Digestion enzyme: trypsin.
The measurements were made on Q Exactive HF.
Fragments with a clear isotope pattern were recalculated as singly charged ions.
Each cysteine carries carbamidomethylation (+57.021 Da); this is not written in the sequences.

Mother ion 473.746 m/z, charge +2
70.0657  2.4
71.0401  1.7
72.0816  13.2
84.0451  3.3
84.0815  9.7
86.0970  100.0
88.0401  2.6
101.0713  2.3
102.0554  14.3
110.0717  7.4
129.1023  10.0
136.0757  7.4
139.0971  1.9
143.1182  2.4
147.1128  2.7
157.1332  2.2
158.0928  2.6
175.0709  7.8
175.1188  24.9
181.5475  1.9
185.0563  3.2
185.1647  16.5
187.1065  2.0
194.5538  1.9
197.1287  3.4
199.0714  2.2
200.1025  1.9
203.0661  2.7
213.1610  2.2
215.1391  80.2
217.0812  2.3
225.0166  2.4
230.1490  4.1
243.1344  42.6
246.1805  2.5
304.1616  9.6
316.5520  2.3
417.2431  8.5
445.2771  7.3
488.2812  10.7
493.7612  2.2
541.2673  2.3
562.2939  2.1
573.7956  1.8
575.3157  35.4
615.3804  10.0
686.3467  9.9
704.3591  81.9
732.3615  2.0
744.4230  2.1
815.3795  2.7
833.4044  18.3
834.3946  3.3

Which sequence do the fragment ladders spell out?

The neutral mass is 945.477 Da for the 2+ precursor at m/z 473.746.

Here is the y series, read from the C-terminus and starting from water plus a proton (19.018):
y1 175.1188: +156.1010 = R
y2 304.1616: +129.0428 = E
y3 417.2431: +113.0815 = L/I
y4 488.2812: +71.0381 = A
y5 575.3157: +87.0345 = S
y6 704.3591: +129.0434 = E
y7 833.4044: +129.0453 = E
From the final y ion to the whole peptide (MH+): 113.08 = L/I

LEESAIER, calculated mass 945.477 Da, is the peptide that was matched. Telling L from I takes more than these masses.

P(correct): 99%
Explained peaks:
imm. E-H2O	84.05
imm. L/I	86.10
imm. E	102.06
y1-NH3+	158.09
y1+	175.12
int ES-H2O	199.07
a2+	215.14
int ES	217.08
b2+	243.13
y2+	304.16
y3+	417.24
y4+	488.28
y5+	575.32
y6-H2O+	686.35
y6+	704.36
y7+	833.40